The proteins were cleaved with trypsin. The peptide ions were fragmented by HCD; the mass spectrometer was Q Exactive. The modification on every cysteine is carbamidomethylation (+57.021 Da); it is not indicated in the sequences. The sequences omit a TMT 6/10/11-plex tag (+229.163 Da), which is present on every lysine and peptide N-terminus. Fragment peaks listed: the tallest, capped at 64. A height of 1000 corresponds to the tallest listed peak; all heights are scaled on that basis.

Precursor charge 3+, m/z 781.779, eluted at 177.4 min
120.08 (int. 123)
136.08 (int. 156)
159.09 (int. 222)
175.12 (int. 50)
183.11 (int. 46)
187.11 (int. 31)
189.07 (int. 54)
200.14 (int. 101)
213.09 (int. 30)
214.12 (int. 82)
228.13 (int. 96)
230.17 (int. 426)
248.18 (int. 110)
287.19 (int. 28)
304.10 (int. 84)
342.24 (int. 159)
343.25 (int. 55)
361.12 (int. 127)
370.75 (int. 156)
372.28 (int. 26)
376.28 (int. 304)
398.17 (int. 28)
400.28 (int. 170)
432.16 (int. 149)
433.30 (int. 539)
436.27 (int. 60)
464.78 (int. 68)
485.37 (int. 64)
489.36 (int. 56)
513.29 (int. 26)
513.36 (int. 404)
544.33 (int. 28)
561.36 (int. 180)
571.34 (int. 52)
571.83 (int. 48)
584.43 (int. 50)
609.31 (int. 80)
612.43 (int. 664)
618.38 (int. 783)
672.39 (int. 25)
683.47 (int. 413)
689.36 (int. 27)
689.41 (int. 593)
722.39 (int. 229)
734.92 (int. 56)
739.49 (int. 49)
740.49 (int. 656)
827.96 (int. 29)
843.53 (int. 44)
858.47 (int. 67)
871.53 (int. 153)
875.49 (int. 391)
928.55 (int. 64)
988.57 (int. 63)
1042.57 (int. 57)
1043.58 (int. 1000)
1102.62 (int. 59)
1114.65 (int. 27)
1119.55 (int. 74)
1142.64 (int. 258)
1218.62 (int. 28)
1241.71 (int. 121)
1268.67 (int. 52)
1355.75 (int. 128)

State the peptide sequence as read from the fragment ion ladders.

Neutral mass 2342.315 Da (precursor m/z 781.779, 3+).

y series from the C-terminal end, starting value H2O + H+ (19.018):
y1 376.28: +357.26 = K(+229.16)
y2 433.30: +57.02 = G
y3 561.36: +128.06 = Q
y4 618.38: +57.02 = G
y5 689.41: +71.03 = A
y6 875.49: +186.08 = W
y7 988.57: +113.08 = L/I
y8 1102.62: +114.05 = N
Taking the last y ion from MH+ leaves 1240.70 = a stretch that the mass alone does not identify

b fragments, read from the N-terminus, starting with one proton (1.007):
b1 287.19: +286.18 = G with the terminal +229.16
b2 400.28: +113.09 = L/I
b3 513.36: +113.08 = L/I
b4 612.43: +99.07 = V
b5 683.47: +71.04 = A
b6 740.49: +57.02 = G
b7 871.53: +131.04 = M
b8 928.55: +57.02 = G
b9 1043.58: +115.03 = D
b10 1142.64: +99.06 = V
b11 1241.71: +99.07 = V
b12 1355.75: +114.04 = N

The matched sequence, GLLVAGMGDVVNIWAGQGK, has a theoretical mass of 2342.319 Da. The ladders do not distinguish L from I.

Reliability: 99%
Ion assignments: y1 (376.28), y2 (433.30), y3 (561.36), y4 (618.38), y5 (689.41), y6 (875.49), y7 (988.57), y8 (1102.62), b1 (287.19), b2 (400.28), b3 (513.36), b4 (612.43), b5 (683.47), b6 (740.49), b7 (871.53), b8 (928.55), b9 (1043.58), b10 (1142.64), b11 (1241.71), b12 (1355.75), y3-NH3 (544.33), y5-NH3 (672.39), y6-NH3 (858.47), a2 (372.28), a3 (485.37), a4 (584.43), a7 (843.53), a10 (1114.65), internal-GM (189.07), internal-NI-CO (200.14), internal-VN (214.12), internal-NI (228.13), internal-MGD (304.10), internal-GMGD (361.12), internal-VNIW (513.29), imm(W) (159.09), tag ion (230.17)